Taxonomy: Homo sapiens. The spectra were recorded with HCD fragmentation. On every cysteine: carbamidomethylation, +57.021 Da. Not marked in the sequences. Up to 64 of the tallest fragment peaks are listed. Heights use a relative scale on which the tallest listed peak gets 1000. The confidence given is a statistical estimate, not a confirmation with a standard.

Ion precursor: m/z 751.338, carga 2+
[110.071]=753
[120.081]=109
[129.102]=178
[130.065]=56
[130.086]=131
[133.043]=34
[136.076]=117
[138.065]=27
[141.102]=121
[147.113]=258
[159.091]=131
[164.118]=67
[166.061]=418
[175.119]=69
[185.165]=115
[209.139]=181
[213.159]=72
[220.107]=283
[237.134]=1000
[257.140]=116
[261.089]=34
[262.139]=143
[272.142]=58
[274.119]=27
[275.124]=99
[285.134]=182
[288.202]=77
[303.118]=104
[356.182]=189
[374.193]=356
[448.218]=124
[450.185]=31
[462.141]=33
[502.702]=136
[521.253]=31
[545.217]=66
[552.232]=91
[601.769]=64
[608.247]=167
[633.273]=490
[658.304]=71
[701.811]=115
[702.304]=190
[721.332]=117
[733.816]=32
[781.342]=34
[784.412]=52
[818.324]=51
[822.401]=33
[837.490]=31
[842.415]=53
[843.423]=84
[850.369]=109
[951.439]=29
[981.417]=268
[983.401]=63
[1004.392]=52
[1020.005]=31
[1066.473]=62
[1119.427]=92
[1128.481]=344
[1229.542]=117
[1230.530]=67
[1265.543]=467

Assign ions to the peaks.
y1+ (147.113); y2+ (262.139); y3+ (448.218); y4+ (608.247); y5+ (721.332); y6+ (850.369); y7+ (981.417); y8+ (1128.481); y9+ (1265.543); y9++ (633.273); b2+ (237.134); b3+ (374.193); b6+ (781.342); y1-H2O+ (129.102); y1-NH3+ (130.086); b3-H2O+ (356.182); a2+ (209.139); int HF-CO (257.140); int ME (261.089); int LC (274.119); int HH (275.124); int HF (285.134); int CWD (462.141); int HFME (545.217); immonium H (110.071); immonium F (120.081); immonium C(cam) (133.043); immonium W (159.091)

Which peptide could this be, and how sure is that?
1) VHHFMELCWDK	0.99